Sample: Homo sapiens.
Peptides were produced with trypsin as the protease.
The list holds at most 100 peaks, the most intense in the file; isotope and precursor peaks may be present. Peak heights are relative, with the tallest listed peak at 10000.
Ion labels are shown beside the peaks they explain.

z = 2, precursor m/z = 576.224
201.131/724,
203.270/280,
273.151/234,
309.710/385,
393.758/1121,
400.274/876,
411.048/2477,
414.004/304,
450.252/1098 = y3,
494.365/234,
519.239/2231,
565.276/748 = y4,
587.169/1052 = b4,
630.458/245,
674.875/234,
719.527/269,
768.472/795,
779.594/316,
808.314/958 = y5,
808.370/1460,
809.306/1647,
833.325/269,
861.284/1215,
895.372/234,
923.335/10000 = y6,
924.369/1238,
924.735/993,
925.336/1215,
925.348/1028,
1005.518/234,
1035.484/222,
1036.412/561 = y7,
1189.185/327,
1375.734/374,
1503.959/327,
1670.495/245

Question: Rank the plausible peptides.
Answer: DLDY[Phospho]DFQR 0.99